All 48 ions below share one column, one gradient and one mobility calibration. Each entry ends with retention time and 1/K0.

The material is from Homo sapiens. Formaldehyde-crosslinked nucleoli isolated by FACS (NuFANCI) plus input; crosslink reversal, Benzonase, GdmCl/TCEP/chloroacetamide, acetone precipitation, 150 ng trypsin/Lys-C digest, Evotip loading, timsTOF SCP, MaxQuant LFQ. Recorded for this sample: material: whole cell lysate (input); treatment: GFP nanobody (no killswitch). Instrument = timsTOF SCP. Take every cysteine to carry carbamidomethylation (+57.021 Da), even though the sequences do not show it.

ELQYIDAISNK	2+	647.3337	33.5	0.950
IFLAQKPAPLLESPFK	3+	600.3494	45.7	0.829
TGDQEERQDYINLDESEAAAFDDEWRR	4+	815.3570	41.2	1.009
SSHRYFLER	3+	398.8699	16.9	0.711
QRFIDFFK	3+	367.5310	39.7	0.712
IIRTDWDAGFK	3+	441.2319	32.1	0.740
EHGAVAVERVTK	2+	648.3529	12.8	0.967
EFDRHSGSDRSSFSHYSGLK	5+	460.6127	17.9	0.804
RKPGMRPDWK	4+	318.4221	12.4	0.649
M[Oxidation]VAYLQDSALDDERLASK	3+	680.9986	33.0	0.948
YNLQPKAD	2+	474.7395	17.1	0.810
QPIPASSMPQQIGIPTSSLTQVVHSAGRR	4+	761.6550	43.8	0.991
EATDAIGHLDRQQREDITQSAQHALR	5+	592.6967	28.5	0.883
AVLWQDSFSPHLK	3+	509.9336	40.0	0.770
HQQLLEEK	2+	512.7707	13.6	0.872
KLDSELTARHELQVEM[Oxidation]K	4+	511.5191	27.1	0.822
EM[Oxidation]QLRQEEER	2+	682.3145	11.2	0.958
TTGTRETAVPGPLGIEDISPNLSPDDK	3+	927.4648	43.2	0.990
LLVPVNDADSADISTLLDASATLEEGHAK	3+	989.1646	56.9	1.229
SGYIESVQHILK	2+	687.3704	36.1	1.019
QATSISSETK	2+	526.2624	11.7	0.846
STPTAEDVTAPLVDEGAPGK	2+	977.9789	35.1	1.149
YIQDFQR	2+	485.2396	19.4	0.823
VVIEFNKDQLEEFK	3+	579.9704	40.2	0.831
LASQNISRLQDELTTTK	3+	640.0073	33.5	0.851
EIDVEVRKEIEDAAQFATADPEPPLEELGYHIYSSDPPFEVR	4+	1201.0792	60.4	1.080
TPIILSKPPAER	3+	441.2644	25.6	0.823
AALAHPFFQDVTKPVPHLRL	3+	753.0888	42.1	0.989
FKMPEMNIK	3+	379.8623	33.5	0.737
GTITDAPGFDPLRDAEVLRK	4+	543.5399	41.5	0.814
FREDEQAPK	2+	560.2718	11.6	0.901
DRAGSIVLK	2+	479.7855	18.1	0.827
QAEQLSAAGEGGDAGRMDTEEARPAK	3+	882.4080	18.4	1.064
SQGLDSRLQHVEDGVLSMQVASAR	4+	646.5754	41.6	0.901
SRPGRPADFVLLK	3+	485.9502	29.9	0.844
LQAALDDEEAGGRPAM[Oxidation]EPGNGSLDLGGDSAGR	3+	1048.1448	35.6	1.056
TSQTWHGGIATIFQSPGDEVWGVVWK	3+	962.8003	59.0	1.016
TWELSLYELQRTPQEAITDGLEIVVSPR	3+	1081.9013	62.4	1.306
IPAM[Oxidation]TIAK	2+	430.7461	26.4	0.763
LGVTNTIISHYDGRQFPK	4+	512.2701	34.7	0.830
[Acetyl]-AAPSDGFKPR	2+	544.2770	19.4	0.887
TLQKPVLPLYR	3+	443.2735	34.0	0.788
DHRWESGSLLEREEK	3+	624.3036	22.3	0.920
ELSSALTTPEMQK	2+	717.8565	29.3	0.999
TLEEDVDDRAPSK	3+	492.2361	17.4	0.783
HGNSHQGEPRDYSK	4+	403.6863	10.3	0.737
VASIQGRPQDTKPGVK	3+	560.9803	13.5	0.833
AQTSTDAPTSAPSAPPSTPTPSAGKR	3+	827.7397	19.1	0.932